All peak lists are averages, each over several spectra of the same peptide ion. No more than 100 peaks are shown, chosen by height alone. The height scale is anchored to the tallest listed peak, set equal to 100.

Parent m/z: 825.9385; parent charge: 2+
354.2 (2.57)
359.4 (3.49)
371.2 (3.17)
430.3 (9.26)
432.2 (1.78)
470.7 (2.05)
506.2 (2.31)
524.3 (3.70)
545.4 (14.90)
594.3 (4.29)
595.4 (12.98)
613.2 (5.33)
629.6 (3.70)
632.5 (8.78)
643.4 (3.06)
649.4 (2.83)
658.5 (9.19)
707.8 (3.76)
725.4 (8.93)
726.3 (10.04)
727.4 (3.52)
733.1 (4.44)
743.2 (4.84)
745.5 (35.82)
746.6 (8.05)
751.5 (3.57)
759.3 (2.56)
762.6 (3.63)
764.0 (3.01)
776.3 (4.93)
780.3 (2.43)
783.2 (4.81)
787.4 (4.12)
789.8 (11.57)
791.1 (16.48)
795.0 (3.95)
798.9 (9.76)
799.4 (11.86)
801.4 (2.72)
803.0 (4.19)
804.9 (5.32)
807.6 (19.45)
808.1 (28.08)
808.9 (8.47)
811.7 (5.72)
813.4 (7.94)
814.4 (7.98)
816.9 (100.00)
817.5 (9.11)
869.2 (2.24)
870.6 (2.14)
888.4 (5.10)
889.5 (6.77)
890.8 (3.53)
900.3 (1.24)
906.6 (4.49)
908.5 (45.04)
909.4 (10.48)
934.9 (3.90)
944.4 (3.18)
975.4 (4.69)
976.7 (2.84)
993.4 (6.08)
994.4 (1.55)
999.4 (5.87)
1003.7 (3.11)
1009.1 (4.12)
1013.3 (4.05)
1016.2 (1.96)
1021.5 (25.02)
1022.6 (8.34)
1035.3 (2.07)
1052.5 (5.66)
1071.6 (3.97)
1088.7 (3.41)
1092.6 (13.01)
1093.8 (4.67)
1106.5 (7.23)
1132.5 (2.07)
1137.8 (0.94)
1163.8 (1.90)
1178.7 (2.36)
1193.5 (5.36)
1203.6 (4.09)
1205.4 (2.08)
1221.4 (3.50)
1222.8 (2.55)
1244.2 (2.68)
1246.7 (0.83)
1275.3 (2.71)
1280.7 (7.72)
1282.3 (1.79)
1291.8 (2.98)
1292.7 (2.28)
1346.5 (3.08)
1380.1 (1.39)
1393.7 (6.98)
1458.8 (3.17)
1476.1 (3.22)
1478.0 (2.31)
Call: QELSTALYSLDAALR
Est. probability: 99%
Molecular formula: C72H119N19O25 | Calculated monoisotopic mass: 1649.8625 Da | Matched intensity: 52% | Bonds covered: 10 of 14 | Taxon: Schizosaccharomyces pombe
Explained peaks: precursor-H2O++ 816.9, y8 908.5, y7 745.5, y9 1021.5, y5 545.4, y10 1092.6, y8 isotope 909.4, b7-NH3 726.3, y4 430.3, y6 658.5, b7-H2O 725.4, y9 isotope 1022.6, y7 isotope 746.6, y12 1280.7, b10 1106.5, y13 1393.7, b8-NH3 889.5, b9 993.4, b6-NH3 613.2, b8-H2O 888.4, b9-H2O 975.4, b8 906.6, b11-H2O 1203.6, y3 359.4, b10-H2O 1088.7, b3 371.2, b14-H2O 1458.8, b3-NH3 354.2, b9 isotope 994.4

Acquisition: In terms of species, the sample is from Schizosaccharomyces pombe. Fragmentation was done with CID. Fragments were measured at unit resolution, so match them within 0.5 m/z.